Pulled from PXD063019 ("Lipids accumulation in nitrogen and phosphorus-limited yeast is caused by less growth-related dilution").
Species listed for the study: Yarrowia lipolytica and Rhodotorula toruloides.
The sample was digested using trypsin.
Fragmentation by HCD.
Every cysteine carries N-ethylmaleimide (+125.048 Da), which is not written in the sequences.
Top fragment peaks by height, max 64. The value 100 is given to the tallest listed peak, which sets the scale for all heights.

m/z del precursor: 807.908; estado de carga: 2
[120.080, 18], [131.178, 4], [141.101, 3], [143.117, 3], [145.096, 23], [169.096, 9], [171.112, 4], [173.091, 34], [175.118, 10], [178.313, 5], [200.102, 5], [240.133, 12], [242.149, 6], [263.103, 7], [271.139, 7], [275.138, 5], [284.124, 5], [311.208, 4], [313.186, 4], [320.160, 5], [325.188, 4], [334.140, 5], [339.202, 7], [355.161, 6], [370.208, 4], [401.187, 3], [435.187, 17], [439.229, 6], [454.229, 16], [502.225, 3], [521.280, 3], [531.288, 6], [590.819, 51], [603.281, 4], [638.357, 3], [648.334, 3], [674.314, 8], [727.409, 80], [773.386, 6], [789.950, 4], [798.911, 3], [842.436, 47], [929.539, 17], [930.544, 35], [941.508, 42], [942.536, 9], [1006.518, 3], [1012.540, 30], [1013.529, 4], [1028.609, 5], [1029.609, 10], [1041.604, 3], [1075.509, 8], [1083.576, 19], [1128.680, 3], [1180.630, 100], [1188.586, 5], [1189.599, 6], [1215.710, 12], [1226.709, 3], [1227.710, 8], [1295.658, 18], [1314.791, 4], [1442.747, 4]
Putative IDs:
* TAFDPAAVDPVQLDR: 99%
Mods: none; Monoisotopic mass: 1613.8049 Da; Matched intensity: 76%; Measured neutral mass: 1613.801 Da; Order not fixed by the main ion series: T1-A2, P10-V11, Q12-D14
Fragment ions: 1180.630 -> y11; 727.409 -> y6; 590.819 -> y11 2+; 842.436 -> y7; 941.508 -> y8; 173.091 -> b2; 1012.540 -> y9; 145.096 -> a2; 1083.576 -> y10; 120.080 -> imm(F); 1295.658 -> y12; 435.187 -> b4; 454.229 -> internal PAAVD; 240.133 -> internal PAA; 175.118 -> y1; 169.096 -> internal PA; 674.314 -> b7; 339.202 -> internal PAAV; 263.103 -> internal FD; 242.149 -> internal QL; 773.386 -> b8; 355.161 -> internal DPAA; 531.288 -> y4; 334.140 -> internal AFD; 284.124 -> internal DPA; 320.160 -> b3; 603.281 -> b6; 325.188 -> internal PVQ; 171.112 -> internal AV; 648.334 -> y12 2+; 798.911 -> p-H2O 2+; 141.101 -> internal PA-CO; 143.117 -> internal AV-CO